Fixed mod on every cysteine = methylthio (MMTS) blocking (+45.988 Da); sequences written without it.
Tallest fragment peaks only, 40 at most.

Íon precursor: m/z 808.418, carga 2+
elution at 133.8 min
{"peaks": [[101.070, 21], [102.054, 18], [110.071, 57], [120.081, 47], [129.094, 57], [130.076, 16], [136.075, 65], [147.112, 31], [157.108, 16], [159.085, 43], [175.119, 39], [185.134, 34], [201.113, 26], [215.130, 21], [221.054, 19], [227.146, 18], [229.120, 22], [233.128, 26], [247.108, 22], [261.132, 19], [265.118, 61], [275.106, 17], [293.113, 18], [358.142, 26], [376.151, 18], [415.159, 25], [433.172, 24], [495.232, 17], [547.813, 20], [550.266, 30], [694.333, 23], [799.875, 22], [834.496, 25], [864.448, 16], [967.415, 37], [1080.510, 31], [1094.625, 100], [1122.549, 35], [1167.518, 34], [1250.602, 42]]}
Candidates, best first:
  EYTGAPYFAAITALK: 0.90
Mods: none; Matched intensity: 38%; Bonds covered: 4 of 14; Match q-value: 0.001; Neutral mass: 1614.821 Da
What each peak is: 102.05 a1 | 120.08 Imm-F | 136.08 Imm-Y | 147.11 y1 | 265.12 a2 | 275.11 b2-H2O | 293.11 b2 | 376.15 b3-H2O | 433.17 b4-H2O | 547.81 y10^2+ | 550.27 internal PYFAA | 834.50 y8 | 1094.63 y10

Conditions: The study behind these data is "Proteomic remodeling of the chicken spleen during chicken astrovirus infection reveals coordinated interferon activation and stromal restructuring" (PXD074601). Sample origin: Gallus gallus. Sample details: strain: specific-pathogen-free White Leghorn; material: spleen; time: 4 days post-infection. Peptides were produced with trypsin as the protease. Tandem mass spectra were obtained on Q Exactive.